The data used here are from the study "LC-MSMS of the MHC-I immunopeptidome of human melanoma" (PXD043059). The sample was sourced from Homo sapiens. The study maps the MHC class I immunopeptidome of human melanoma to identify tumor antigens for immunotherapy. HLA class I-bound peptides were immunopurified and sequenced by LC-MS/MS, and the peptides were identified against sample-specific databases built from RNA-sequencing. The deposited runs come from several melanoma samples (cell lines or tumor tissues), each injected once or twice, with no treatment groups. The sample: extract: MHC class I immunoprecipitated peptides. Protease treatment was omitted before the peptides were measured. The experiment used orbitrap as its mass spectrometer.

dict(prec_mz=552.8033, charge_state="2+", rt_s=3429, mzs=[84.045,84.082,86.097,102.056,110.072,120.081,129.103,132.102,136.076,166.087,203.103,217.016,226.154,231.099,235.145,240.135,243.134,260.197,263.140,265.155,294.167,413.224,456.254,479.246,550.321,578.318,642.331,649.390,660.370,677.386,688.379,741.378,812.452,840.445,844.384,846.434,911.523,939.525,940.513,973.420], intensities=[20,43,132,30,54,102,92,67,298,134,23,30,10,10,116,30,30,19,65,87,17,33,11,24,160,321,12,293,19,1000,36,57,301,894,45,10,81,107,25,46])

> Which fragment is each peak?
166.087 is y1, 265.155 is y2, 294.167 is b2, 479.246 is b4, 578.318 is b5, 677.386 is b6, 840.445 is b7, 939.525 is b8, 660.370 is b6-NH3, 550.321 is a5, 649.390 is a6, 812.452 is a7, 911.523 is a8, 235.145 is VY-CO internal, 263.140 is VY internal, 84.045 is imm. Q-NH3, 110.072 is imm. H, 120.081 is imm. F, 136.076 is imm. Y

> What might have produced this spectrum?
HRGQVVYVF 0.99

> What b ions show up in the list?
b2, b4, b5, b6, b7 and b8.

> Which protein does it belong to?
Melanoma-derived growth regulatory protein (MIA, Q16674), residues 65 to 73.

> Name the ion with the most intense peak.
What appears at m/z 677.386 is b6, namely the first 6 residues (HRGQVV), charge 1+.

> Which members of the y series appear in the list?
y1 and y2.